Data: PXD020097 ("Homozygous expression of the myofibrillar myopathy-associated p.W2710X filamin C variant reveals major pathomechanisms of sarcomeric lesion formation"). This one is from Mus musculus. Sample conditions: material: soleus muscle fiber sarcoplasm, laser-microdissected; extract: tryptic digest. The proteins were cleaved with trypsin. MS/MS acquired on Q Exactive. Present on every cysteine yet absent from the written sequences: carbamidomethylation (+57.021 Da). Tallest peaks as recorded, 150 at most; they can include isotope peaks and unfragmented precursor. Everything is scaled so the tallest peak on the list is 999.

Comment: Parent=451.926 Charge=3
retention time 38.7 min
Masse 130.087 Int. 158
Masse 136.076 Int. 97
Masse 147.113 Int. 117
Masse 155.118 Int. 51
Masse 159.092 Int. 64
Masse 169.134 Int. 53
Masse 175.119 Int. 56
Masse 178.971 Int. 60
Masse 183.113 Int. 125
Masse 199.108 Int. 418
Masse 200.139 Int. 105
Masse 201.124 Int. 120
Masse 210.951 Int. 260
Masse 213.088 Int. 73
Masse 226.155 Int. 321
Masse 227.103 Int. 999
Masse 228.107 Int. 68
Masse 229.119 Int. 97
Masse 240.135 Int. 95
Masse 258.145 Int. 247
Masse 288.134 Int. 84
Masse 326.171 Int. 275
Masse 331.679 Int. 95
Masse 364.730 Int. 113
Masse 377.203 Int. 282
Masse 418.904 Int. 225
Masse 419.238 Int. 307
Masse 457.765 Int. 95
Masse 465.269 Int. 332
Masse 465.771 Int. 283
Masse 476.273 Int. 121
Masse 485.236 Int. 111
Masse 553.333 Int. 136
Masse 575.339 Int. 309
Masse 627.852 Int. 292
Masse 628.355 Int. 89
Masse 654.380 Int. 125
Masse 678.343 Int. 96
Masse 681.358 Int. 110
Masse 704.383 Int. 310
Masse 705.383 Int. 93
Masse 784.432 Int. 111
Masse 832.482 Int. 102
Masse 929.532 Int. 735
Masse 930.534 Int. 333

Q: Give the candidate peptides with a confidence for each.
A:
- VPEVPKEVVTEK	confident, 99%

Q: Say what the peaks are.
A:
y1-17: 130.087
y1: 147.113
a2: 169.134
internal VT-18: 183.113
internal PE-28: 199.108
internal VT: 201.124
internal PK: 226.155
internal PE: 227.103
internal PE 13C: 228.107
internal EV: 229.119
y2-18: 258.145
b3: 326.171
y3: 377.203
y11(3+): 418.904
y11(3+) 13C: 419.238
y8(2+): 465.269
y8(2+) 13C: 465.771
y4: 476.273
internal PKEVV: 553.333
y5: 575.339
y11(2+): 627.852
y11(2+) 13C: 628.355
internal PKEVVT: 654.380
y6: 704.383
y6 13C: 705.383
y7: 832.482
y8: 929.532
y8 13C: 930.534